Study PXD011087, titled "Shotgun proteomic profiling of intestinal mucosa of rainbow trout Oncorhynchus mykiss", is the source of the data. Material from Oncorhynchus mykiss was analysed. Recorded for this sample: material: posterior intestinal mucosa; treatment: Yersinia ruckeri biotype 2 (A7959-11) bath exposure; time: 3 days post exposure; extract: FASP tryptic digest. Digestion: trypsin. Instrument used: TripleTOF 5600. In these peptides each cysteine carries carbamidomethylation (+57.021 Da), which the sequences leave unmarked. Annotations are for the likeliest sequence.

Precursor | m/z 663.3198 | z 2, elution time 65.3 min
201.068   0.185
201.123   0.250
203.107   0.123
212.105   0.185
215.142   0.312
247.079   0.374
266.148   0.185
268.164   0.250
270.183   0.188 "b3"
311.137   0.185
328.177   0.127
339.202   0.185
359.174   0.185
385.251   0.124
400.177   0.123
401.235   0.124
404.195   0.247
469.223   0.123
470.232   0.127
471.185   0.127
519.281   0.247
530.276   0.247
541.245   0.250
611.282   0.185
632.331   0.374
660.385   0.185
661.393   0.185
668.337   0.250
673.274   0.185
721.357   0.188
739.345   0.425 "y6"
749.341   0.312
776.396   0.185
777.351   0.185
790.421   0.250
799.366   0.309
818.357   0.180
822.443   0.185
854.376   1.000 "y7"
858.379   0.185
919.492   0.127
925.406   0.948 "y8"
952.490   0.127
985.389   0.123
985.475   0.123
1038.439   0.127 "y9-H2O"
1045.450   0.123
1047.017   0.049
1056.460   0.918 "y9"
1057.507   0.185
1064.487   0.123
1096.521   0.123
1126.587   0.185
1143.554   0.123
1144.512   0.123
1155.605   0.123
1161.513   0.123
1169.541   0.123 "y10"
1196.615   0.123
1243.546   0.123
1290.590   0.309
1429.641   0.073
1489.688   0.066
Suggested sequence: GVIMADFGSSWR
Chance of being right: 90%
Not ruled out: n/a
PTMs: none
Elemental formula: C59H88N16O17S
Intensity explained: 27%
Stretches of unproven order: G1-V2, F7-R12